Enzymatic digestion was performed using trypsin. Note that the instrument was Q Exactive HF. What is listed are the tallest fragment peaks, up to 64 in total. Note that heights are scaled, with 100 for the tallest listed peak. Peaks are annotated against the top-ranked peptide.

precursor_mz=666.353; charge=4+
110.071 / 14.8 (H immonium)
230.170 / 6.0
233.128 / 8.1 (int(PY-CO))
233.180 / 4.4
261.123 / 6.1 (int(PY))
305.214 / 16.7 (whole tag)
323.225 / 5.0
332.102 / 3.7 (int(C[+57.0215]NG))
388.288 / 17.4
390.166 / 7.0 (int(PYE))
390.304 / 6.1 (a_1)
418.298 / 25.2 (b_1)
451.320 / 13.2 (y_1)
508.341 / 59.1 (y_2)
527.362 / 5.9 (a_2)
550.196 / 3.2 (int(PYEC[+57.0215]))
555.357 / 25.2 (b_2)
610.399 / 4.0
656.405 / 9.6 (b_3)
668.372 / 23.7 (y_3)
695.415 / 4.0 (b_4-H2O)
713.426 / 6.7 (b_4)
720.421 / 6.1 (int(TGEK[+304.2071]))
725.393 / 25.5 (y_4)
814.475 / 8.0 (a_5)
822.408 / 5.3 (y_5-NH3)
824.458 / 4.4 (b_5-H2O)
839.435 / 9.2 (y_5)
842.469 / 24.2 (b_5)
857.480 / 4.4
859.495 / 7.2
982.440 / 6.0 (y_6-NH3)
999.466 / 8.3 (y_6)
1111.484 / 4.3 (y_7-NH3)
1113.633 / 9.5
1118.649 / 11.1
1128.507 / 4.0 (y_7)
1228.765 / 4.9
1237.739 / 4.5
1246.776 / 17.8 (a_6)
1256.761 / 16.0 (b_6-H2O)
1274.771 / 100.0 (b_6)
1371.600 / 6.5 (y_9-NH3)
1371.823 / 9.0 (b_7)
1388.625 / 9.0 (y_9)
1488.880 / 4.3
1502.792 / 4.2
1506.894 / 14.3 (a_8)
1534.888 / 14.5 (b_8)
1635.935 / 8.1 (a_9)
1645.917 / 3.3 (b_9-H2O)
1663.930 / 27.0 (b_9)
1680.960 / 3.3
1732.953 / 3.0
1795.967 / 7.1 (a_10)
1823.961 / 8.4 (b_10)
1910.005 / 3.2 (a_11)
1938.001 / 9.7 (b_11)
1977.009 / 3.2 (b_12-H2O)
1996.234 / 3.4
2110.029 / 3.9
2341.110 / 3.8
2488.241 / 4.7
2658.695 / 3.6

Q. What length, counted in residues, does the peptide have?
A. The peptide is 15 residues long.

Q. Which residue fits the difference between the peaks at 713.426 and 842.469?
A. That is a gap of 129.043, so it matches glutamate (E) (residue mass 129.043).

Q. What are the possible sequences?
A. [+304.2071]-IHTGEK[+304.2071]PYEC[+57.0215]NGC[+57.0215]GK[+304.2071]
Probability correct: 99%
Could also be: -

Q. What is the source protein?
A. Promyelocytic leukemia zinc finger protein (Zbtb16, F7EQW2), residues 567 to 581 (shared; other genes: 1).

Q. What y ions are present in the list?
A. y1, y2, y3, y4, y5, y6, y7 and y9.